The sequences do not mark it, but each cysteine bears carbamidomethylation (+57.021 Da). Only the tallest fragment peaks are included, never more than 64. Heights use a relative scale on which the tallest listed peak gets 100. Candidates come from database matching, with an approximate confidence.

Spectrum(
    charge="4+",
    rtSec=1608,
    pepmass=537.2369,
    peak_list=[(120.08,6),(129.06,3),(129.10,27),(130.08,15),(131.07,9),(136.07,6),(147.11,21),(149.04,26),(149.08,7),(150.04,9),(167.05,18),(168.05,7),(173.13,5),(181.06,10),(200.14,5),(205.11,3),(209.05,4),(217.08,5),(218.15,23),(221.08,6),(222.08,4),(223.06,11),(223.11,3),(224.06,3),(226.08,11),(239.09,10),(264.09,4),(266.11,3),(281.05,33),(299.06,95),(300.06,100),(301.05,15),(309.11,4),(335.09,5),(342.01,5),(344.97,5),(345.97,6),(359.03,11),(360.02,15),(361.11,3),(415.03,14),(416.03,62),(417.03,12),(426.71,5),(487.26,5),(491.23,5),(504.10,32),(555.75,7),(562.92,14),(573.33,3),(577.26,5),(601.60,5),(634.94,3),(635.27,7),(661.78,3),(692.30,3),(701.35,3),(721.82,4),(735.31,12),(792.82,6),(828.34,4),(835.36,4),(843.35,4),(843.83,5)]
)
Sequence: ENTDFRGTDEEYRDAEAK (0.90)
Modified residues: none | Molecular formula: C88H132N26O37 | Monoisotopic mass: 2144.9247 Da | Matched intensity: 20%
Assigned peaks: 120.08 = immonium F, 129.10 = y1-H2O+, 130.08 = y1-NH3+, 136.07 = immonium Y, 147.11 = y1+, 200.14 = y2-H2O+, 218.15 = y2+, 226.08 = b2-H2O+, 426.71 = y7++, 491.23 = y8++, 555.75 = y9++, 562.92 = y14+++, 634.94 = y16+++, 692.30 = y12++, 835.36 = y14-NH3++

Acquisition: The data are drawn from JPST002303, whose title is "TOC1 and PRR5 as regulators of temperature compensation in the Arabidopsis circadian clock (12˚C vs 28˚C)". Sample: Arabidopsis thaliana. Cleavage enzyme: trypsin. The spectra come from Orbitrap Exploris 480, and fragmentation was by HCD.